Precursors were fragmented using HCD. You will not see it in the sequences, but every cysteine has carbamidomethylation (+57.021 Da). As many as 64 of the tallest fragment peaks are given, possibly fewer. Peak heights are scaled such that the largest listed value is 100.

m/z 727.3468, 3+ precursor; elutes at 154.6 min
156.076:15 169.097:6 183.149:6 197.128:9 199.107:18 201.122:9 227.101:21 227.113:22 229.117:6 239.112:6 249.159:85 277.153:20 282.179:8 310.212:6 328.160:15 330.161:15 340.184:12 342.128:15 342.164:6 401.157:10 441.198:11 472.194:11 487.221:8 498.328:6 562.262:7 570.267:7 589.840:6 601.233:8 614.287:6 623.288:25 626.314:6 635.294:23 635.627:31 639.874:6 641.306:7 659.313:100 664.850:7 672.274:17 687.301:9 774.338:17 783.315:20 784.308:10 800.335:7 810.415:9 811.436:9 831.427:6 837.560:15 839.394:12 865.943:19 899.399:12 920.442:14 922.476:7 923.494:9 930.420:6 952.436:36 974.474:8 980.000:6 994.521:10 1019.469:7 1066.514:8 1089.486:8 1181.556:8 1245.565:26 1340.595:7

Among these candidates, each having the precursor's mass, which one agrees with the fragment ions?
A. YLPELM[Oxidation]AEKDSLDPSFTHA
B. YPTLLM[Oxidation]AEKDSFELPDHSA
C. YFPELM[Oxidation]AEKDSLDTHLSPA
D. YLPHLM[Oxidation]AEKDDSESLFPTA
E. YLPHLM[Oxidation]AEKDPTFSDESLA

Candidate A.

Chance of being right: 99%
Interpreted peaks: 227.11 is y2, 328.16 is y3, 562.26 is y5, 659.31 is y6, 330.16 is y6++, 774.34 is y7, 1089.49 is y10, 839.39 is y15++, 952.44 is y17++, 635.29 is y17+++, 277.15 is b2, 229.12 is y4-H2O++, 641.31 is y6-H2O, 920.44 is y17-CH4SO++, 249.16 is a2, 340.18 is int(LPE), 487.22 is int(PELM[Oxidation]), 570.27 is int(PSFTH), 687.30 is int(PELM[Oxidation]AE), 635.63 is y17+++ iso1
Probably mixed in: KKPALVSIPEDVVQAEAGGMH [z=3] - 156.08 is y1, 401.16 is y4, 472.19 is y5, 672.27 is y7, 800.34 is y8, 899.40 is y9